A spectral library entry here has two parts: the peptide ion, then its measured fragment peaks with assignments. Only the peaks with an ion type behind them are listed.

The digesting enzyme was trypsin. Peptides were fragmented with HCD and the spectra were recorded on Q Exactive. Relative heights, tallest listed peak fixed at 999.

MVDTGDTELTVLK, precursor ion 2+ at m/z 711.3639
104.053 -> I=314 <imm. M>
129.102 -> I=63 <y1-H2O>
130.086 -> I=31 <y1-NH3>
147.113 -> I=66 <y1>
189.087 -> I=45 <internal DT-CO>
199.071 -> I=16 <internal DT-H2O>
203.121 -> I=999 <a2>
215.103 -> I=27 <internal VD>
217.082 -> I=75 <internal DT>
231.099 -> I=18 <internal TE>
231.116 -> I=213 <b2>
256.093 -> I=23 <internal DTG-H2O>
260.197 -> I=77 <y2>
274.103 -> I=21 <internal DTG>
346.143 -> I=88 <b3>
359.265 -> I=40 <y3>
447.191 -> I=16 <b4>
460.313 -> I=77 <y4>
573.397 -> I=38 <y5>
587.304 -> I=19 <y11-H2O^2+>
702.438 -> I=22 <y6>
803.487 -> I=54 <y7>
918.514 -> I=33 <y8>
975.535 -> I=115 <y9>
1076.583 -> I=84 <y10>
1173.600 -> I=37 <y11-H2O>
1191.611 -> I=219 <y11>
1290.679 -> I=24 <y12>
How sure: 99%

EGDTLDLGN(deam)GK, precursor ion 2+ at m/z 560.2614
84.045 -> I=263 <imm. E-H2O>
84.081 -> I=273 <imm. K-NH3>
86.097 -> I=684 <imm. L/I>
88.040 -> I=249 <imm. D>
102.055 -> I=289 <a1>
129.102 -> I=453 <y1-H2O>
130.086 -> I=137 <y1-NH3>
147.113 -> I=253 <y1>
159.076 -> I=90 <a2>
169.061 -> I=320 <b2-H2O>
186.124 -> I=144 <y2-H2O>
187.071 -> I=86 <b2>
189.087 -> I=226 <internal DT-CO>
199.071 -> I=86 <internal DT-H2O>
201.123 -> I=94 <internal LD-CO>
204.134 -> I=889 <y2>
217.082 -> I=207 <internal DT>
229.118 -> I=138 <internal LD>
284.087 -> I=245 <b3-H2O>
319.161 -> I=201 <y3>
358.172 -> I=91 <y4-H2O>
376.182 -> I=588 <y4>
385.135 -> I=580 <b4-H2O>
489.266 -> I=524 <y5>
586.282 -> I=94 <y6-H2O>
604.293 -> I=999 <y6>
717.377 -> I=345 <y7>
818.423 -> I=150 <y8>
How sure: 99%

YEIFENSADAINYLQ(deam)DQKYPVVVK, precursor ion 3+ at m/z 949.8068
197.128 -> I=57 <internal PV>
215.139 -> I=52 <internal EI-CO>
233.164 -> I=130 <internal IF-CO>
243.133 -> I=42 <internal EI>
244.092 -> I=37 <internal EN>
246.181 -> I=96 <y2>
249.123 -> I=47 <internal FE-CO>
261.159 -> I=71 <internal IF>
265.118 -> I=514 <a2>
274.103 -> I=37 <internal SAD>
277.118 -> I=109 <internal FE>
293.113 -> I=999 <b2>
296.196 -> I=80 <internal PVV>
345.140 -> I=42 <internal SADA>
345.249 -> I=107 <y3>
391.161 -> I=42 <internal FEN>
391.197 -> I=40 <internal INY>
395.265 -> I=39 <internal PVVV>
406.197 -> I=156 <b3>
541.370 -> I=296 <y5>
704.433 -> I=104 <y6>
797.927 -> I=51 <y13^2+>
832.526 -> I=37 <y7>
947.503 -> I=36 <y16^2+>
948.002 -> I=46 <y16^2+ isotope>
960.586 -> I=58 <y8>
1026.542 -> I=40 <y18^2+>
1083.559 -> I=50 <y19^2+>
1148.076 -> I=47 <y20^2+>
1204.661 -> I=95 <y10>
1221.611 -> I=37 <y21^2+>
1222.115 -> I=73 <y21^2+ isotope>
1317.744 -> I=97 <y11>
1480.804 -> I=57 <y12>
1594.848 -> I=139 <y13>
How sure: 98%